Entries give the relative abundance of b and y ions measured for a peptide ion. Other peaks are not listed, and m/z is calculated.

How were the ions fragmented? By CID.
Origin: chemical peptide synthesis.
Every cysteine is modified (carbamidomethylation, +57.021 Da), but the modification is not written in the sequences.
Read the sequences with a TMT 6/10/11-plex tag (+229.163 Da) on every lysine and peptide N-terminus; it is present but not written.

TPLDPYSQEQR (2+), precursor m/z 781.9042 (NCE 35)
peak 907.4268 / 1.00 y_7
peak 656.3817 / 0.97 b_4
peak 1232.5906 / 0.19 y_10
peak 331.2179 / 0.13 b_1
peak 303.1775 / 0.08 y_2
peak 1260.6310 / 0.06 b_9
peak 541.3547 / 0.02 b_3
peak 916.4977 / 0.02 b_6
peak 1022.4537 / 0.02 y_8
peak 560.2787 / 0.01 y_4
peak 616.7990 / 0.01 y_10^2
peak 647.3107 / 0.01 y_5
peak 1135.5378 / 0.01 y_9
peak 1388.6896 / 0.01 b_10

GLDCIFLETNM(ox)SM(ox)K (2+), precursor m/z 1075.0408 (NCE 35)
peak 515.3027 / 1.00 b_3
peak 1048.5698 / 0.46 b_7
peak 935.4858 / 0.38 b_6
peak 1177.6124 / 0.38 b_8
peak 1634.7789 / 0.38 y_11
peak 788.4174 / 0.31 b_5
peak 972.4692 / 0.31 y_6
peak 675.3333 / 0.23 b_4
peak 1361.6642 / 0.23 y_9
peak 376.2757 / 0.15 y_1
peak 871.4215 / 0.15 y_5
peak 1101.5117 / 0.15 y_7
peak 1214.5958 / 0.15 y_8
peak 1278.6602 / 0.15 b_9
peak 1539.7385 / 0.15 b_11
peak 757.3785 / 0.08 y_4
peak 1392.7031 / 0.08 b_10

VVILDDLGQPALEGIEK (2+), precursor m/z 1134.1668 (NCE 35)
peak 1085.6404 / 1.00 y_8
peak 1182.6931 / 0.65 b_9
peak 884.5291 / 0.56 b_6
peak 769.5021 / 0.37 b_5
peak 1270.7205 / 0.33 y_10
peak 1383.8044 / 0.30 y_11
peak 997.6131 / 0.25 b_7
peak 1498.8314 / 0.25 y_12
peak 675.4238 / 0.22 y_4
peak 541.3911 / 0.20 b_3
peak 1054.6345 / 0.17 b_8
peak 428.3070 / 0.15 b_2
peak 654.4752 / 0.13 b_4
peak 1613.8584 / 0.12 y_13
peak 804.4664 / 0.11 y_5
peak 917.5505 / 0.10 y_6
peak 1726.9425 / 0.10 y_14
peak 505.3183 / 0.08 y_2
peak 376.2757 / 0.07 y_1
peak 1592.9097 / 0.07 b_13
peak 1213.6990 / 0.06 y_9
peak 1840.0265 / 0.06 y_15
peak 329.2386 / 0.05 b_1
peak 1350.7831 / 0.05 b_11
peak 1463.8671 / 0.05 b_12
peak 988.5876 / 0.04 y_7
peak 1939.0950 / 0.04 y_16
peak 970.0511 / 0.03 y_16^2
peak 1763.0153 / 0.03 b_15
peak 1892.0579 / 0.03 b_16
peak 618.4024 / 0.02 y_3
peak 1279.7460 / 0.01 b_10
peak 1649.9312 / 0.01 b_14